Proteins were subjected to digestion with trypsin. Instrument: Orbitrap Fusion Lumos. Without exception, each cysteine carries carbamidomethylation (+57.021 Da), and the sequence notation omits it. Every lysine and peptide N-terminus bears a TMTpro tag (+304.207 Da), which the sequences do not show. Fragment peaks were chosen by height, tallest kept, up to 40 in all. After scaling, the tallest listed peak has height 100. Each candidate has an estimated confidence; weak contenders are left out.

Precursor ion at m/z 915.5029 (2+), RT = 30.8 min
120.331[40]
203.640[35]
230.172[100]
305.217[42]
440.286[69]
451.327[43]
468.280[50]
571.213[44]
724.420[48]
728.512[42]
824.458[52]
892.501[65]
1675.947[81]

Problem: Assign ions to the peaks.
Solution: 451.327 = y1 +K | 724.420 = y4 +SGE | 892.501 = y6 +PA | 468.280 = b1 +Y | 824.458 = b4 +LQD | 440.286 = a1 | 305.217 = tag ion

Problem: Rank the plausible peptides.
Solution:
#1 YLQDNPASGEK: confident

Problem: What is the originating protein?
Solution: Lanosterol 14-alpha demethylase (Cyp51a1, Q8K0C4), residues 426 to 436.

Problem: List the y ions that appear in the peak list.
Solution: y1, y4 and y6.

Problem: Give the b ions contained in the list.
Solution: b1 and b4.

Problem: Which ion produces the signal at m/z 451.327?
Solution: The signal at m/z 451.327 is annotated y1: the last residue (K), charge 1+.